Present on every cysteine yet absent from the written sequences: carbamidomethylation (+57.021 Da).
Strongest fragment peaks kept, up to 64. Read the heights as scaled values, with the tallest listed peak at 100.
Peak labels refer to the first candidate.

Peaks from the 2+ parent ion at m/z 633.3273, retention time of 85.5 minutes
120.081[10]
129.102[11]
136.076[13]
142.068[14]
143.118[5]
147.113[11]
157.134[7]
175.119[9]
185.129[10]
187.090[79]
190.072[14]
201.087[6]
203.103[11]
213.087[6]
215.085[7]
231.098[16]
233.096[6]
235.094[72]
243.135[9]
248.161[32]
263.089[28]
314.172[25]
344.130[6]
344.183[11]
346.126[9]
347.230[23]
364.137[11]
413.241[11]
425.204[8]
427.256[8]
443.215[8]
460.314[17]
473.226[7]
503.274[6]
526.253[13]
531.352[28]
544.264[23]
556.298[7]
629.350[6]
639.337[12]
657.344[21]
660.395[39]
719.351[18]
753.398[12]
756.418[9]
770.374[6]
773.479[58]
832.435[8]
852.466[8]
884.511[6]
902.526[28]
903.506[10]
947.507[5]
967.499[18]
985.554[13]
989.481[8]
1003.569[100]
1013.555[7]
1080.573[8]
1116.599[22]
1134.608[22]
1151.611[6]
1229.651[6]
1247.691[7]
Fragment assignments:
| m/z | ion |
|---|---|
| 1003.569 | y9+ |
| 235.094 | a2+ |
| 773.479 | y7+ |
| 660.395 | y6+ |
| 248.161 | y2+ |
| 531.352 | y5+ |
| 902.526 | y8+ |
| 263.089 | b2+ |
| 314.172 | internal-LEA |
| 347.230 | y3+ |
| 1134.608 | y10+ |
| 1116.599 | y10-H2O+ |
| 460.314 | y4+ |
| 231.098 | internal-TE |
| 985.554 | y9-H2O+ |
| 147.113 | y1+ |
| 344.183 | internal-TEL |
| 129.102 | y1-H2O+ |
| 203.103 | internal-TE-CO |
| 413.241 | internal-EALV |
| 364.137 | b3+ |
| 185.129 | internal-AL |
| 346.126 | b3-H2O+ |
| 243.135 | internal-EL |
| 427.256 | internal-LEAL |
| 443.215 | internal-ELEA |
| 473.226 | internal-TELE |
| 215.085 | internal-MT-H2O |
| 157.134 | internal-AL-CO |
| 233.096 | internal-MT |
| 884.511 | y8-H2O+ |
| 201.087 | internal-EA |
| 213.087 | internal-TE-H2O |
Candidates, best first:
  MMTELEALVTK 99%
Formula: C54H96N12O18S2
Mass error: -0.5 ppm
Share of listed intensity explained: 64%
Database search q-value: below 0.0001
Order taken from the database: none

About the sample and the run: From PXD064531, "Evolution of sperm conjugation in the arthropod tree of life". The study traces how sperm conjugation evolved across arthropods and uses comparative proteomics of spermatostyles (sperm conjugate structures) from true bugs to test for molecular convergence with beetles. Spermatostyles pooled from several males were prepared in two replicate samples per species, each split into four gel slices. Experimental condition: organism: Cuerna striata; material: spermatostyles (pooled from several males); extract: SDS-PAGE gel slice, in-gel tryptic digest; fraction: gel slice 3. Digested with trypsin. Spectra were acquired on Orbitrap Fusion Lumos.